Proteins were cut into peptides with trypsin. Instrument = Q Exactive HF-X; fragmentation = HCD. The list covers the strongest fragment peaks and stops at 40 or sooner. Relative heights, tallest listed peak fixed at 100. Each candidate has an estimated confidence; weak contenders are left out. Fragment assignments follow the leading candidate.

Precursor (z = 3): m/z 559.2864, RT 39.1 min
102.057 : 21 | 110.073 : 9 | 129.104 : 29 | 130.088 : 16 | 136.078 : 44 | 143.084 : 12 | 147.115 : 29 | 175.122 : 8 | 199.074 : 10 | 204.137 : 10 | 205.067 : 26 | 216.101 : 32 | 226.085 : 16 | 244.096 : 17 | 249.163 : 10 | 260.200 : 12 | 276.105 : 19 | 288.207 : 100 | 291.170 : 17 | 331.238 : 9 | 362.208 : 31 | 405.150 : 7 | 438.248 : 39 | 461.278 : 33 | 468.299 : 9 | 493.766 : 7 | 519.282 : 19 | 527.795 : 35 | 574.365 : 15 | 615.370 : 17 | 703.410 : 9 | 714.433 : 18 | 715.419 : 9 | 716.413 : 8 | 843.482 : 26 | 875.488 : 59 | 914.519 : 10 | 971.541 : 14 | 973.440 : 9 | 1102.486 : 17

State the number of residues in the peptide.
15 residues.

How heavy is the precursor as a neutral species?
1674.837 Da; that is (m/z − 1.00728) times 3.

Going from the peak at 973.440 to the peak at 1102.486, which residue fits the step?
Delta = 129.046; match: glutamate (E) (residue mass 129.043).

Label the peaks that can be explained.
136.078	Y immonium
461.278	y5
216.101	internal-ASG
362.208	y4
147.115	y1
129.104	y1-H2O
102.057	E immonium
291.170	y3
1102.486	b9
130.088	y1-NH3
574.365	y6
204.137	y2
249.163	a2
110.073	H immonium
703.410	y7
973.440	b8
493.766	y10-H2O++

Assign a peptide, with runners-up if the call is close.
LYEHETAEEIVASGK [99%]
Probable co-eluting peptide: M[Oxidation]GAEVFHALK/2 at m/z 559.79, with b2 205.067, y2 260.200, b3 276.105, y3 331.238, b4 405.150, y4 468.299, y5 615.370, y7 843.482, y8 914.519, y9 971.541